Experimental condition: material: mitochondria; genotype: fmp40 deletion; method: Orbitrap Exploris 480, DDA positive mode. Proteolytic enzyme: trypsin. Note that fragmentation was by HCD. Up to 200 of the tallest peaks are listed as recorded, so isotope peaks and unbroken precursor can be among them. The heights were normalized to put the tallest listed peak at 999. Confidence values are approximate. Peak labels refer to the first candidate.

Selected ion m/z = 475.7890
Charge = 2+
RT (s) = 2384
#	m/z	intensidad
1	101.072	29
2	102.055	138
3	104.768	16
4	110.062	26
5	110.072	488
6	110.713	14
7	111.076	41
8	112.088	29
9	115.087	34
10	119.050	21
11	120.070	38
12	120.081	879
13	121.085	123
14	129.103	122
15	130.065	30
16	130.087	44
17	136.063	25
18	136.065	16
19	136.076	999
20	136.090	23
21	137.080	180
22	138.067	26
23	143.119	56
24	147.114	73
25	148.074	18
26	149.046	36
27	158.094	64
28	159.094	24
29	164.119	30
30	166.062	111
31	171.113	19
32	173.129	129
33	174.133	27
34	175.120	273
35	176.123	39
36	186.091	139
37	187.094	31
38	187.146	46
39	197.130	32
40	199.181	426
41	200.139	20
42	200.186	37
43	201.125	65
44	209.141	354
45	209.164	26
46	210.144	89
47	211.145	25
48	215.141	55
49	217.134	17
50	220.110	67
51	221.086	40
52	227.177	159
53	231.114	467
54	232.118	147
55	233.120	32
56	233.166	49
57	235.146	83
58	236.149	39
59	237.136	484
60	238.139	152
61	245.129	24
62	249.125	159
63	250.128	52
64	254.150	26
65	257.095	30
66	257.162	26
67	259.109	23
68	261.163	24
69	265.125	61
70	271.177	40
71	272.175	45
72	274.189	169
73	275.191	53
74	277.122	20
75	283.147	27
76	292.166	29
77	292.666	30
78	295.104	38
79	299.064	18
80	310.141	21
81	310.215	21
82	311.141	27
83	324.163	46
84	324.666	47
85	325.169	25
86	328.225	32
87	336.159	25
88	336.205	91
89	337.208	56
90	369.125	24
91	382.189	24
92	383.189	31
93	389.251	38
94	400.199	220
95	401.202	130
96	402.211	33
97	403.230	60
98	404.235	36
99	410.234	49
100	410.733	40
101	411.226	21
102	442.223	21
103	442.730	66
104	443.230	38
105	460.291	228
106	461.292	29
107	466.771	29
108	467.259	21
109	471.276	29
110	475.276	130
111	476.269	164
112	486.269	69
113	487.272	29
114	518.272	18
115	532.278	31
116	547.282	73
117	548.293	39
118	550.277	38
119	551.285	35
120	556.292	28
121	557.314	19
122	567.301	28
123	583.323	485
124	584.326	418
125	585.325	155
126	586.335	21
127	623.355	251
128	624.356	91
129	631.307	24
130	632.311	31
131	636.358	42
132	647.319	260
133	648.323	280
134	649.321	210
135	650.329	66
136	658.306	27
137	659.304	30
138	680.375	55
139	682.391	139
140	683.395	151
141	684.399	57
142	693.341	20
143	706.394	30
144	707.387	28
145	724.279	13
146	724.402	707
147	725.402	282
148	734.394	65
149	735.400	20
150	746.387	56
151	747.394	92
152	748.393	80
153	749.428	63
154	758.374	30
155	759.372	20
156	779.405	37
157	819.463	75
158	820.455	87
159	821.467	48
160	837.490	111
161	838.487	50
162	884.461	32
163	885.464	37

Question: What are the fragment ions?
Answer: 175.120 = y1 | 389.251 = y3 | 460.291 = y4 | 623.355 = y5 | 724.402 = y6 | 837.490 = y7 | 227.177 = b2 | 328.225 = b3 | 158.094 = y1-NH3 | 271.177 = y2-NH3 | 706.394 = y6-H2O | 707.387 = y6-NH3 | 820.455 = y7-NH3 | 209.164 = b2-H2O | 310.215 = b3-H2O | 199.181 = a2 | 336.159 = int(TYA) | 112.088 = immonium R-NH3 | 136.076 = immonium Y | 137.080 = immonium Y 13C | 176.123 = y1 13C | 200.186 = a2 13C | 461.292 = y4 13C | 624.356 = y5 13C | 725.402 = y6 13C | 838.487 = y7 13C

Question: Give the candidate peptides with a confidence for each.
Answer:
1) LLTYATLR (prob. 99%)

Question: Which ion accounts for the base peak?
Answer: The signal at m/z 136.076 corresponds to immonium Y, namely the immonium ion of tyrosine.

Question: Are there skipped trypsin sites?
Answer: Missed cleavages: none.